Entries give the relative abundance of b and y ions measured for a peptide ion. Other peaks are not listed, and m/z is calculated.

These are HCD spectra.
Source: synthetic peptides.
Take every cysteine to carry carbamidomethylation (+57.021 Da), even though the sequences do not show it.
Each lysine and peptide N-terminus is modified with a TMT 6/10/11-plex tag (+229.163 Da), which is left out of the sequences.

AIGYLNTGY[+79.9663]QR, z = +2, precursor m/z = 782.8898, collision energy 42
175.119 47 y1
301.207 100 b1
303.178 9 y2
414.291 31 b2
471.313 40 b3
546.207 3 y3
603.229 11 y4
634.376 45 b4
704.276 12 y5
747.460 22 b5
818.319 7 y6
861.503 12 b6
931.403 6 y7
962.551 2 b7
1019.572 5 b8
1094.467 3 y8
1151.488 11 y9
1264.572 5 y10
1390.661 4 b10

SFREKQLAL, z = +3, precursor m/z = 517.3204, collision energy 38
132.102 73 y1
203.139 81 y2
310.690 35 b3^2
317.202 31 b1
375.211 12 b4^2
553.840 100 b5^2
617.379 50 y8^2
617.869 69 b6^2
674.411 19 b7^2
709.930 15 b8^2
749.414 19 b4
801.540 23 y5
930.582 15 y6

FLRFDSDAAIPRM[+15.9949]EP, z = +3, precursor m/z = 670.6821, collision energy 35
116.071 12 y1
323.716 11 b3^2
377.239 3 b1
454.763 90 b5^2
490.323 7 b2
498.279 3 b6^2
555.793 100 b7^2
591.311 8 b8^2
626.830 37 b9^2
645.302 14 y5
683.372 37 b10^2
731.898 3 b11^2
829.424 4 y7
900.461 11 y8
1015.488 3 y9
1102.520 6 y10
1110.578 2 b7
1252.652 8 b9
1365.736 3 b10

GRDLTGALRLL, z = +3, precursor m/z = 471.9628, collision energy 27
132.102 16 y1
222.150 11 b2^2
245.186 11 y2
279.664 100 b3^2
293.208 5 y5^2
336.206 11 b4^2
372.242 11 y7^2
386.729 21 b5^2
415.240 11 b6^2
450.759 42 b7^2
507.301 26 b8^2
514.371 11 y4
564.348 16 y10^2
585.408 11 y5
642.430 68 y6
743.477 32 y7
856.561 26 y8

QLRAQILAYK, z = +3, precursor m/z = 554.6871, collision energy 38
270.173 3 y2^2
305.692 5 y3^2
314.211 17 b3^2
349.729 8 b4^2
358.229 16 b1
376.276 92 y1
413.758 33 b5^2
470.301 20 b6^2
471.313 14 b2
526.843 39 b7^2
539.339 66 y2
562.361 34 b8^2
596.374 3 y8^2
610.376 100 y3
643.893 11 b9^2
652.916 25 y9^2
698.451 5 b4
723.460 44 y4
826.510 6 b5
836.544 8 y5
939.594 6 b6
964.603 2 y6
1035.640 6 y7
1052.678 5 b7
1123.715 8 b8
1286.778 3 b9

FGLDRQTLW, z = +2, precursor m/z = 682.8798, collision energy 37
205.097 29 y1
318.181 12 y2
377.239 25 b1
409.740 37 b5^2
434.260 19 b2
473.769 12 b6^2
524.293 32 b7^2
547.344 38 b3
580.835 38 b8^2
662.371 100 b4
703.389 84 y5
818.472 18 b5
931.500 10 y7
988.521 50 y8
1047.578 5 b7
1160.662 4 b8